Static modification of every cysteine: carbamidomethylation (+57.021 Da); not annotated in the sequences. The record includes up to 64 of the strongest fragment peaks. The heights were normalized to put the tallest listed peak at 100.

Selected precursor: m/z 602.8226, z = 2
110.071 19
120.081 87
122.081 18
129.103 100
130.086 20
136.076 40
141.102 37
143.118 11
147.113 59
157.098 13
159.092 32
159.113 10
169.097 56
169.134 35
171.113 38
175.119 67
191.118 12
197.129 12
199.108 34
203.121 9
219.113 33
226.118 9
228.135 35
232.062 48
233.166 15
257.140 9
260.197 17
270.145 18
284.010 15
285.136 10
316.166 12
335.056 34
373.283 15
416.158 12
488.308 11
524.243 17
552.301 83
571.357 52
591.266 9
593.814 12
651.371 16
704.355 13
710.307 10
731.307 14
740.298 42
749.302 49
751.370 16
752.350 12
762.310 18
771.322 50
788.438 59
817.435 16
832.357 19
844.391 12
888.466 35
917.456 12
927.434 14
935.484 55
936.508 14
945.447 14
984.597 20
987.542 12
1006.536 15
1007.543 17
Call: TPAFHYDILK - 0.99
PTMs: none | Molecular formula: C58H85N13O15 | Precursor error: +1.5 ppm | Share of listed intensity explained: 43% | Bond coverage: 9 of 9 | Source protein: Cytochrome P450 4A11 (CYP4A11, Q02928) | Residues: 147-156 | Organism: Homo sapiens
Peak labels:
129.103,y1-H2O
120.081,F immonium
552.301,y9++
788.438,y6
147.113,y1
136.076,Y immonium
171.113,a2
199.108,b2
130.086,y1-NH3
110.071,H immonium
832.357,b7
270.145,b3
1007.543,y8 iso1
260.197,y2
651.371,y5
1006.536,y8
373.283,y3
927.434,b8-H2O
945.447,b8
917.456,a8
593.814,precursor-H2O++
316.166,internal-PAF
416.158,internal-HYD
488.308,y4

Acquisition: The specimen is from Homo sapiens. For these spectra the fragmentation method was HCD.